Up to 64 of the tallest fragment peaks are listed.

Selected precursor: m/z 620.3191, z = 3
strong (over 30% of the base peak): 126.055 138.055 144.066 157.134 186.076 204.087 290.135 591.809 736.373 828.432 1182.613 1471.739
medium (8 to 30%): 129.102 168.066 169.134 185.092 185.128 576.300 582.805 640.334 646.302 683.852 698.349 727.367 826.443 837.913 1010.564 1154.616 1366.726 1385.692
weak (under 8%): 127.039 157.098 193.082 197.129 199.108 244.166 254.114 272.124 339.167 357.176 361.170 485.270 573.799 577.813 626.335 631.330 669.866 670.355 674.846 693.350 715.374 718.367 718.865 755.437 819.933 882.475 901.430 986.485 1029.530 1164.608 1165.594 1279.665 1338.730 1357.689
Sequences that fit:
1) AIPVSREEKPTSAPSS plus O-linked sugar of composition HexNAc1 (+203.079 Da), site not determined - 0.90
Matched peaks: ox HexNAc fragment = 138.055, ox HexNAc fragment = 144.066, PS-CO internal = 157.098, a2 = 157.134, ox HexNAc-2H2O = 168.066, PV-CO internal = 169.134, PS internal = 185.092, b2 = 185.128, ox HexNAc-H2O = 186.076, y2 = 193.082, PV internal = 197.129, PT internal = 199.108, ox HexNAc = 204.087, y3-H2O = 272.124, y3 = 290.135, PTSA internal = 357.176, y4 = 361.170, y7 = 646.302, PVSREE internal = 698.349, y14-H2O++ = 727.367, y14++ = 736.373, Y0++ = 828.432, b8 = 882.475, b9 = 1010.564, a13 = 1338.730, b13 = 1366.726, y14 = 1471.739

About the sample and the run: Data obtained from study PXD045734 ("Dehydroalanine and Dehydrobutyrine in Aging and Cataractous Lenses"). Organism: Homo sapiens. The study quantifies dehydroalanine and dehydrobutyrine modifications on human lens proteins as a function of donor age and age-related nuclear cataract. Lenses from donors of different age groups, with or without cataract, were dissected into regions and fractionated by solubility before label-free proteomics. Sample details: material: lens fiber cells; extract: urea-insoluble fraction. Protease: trypsin. Mass spectrometer: Q Exactive. Fragmentation method: HCD.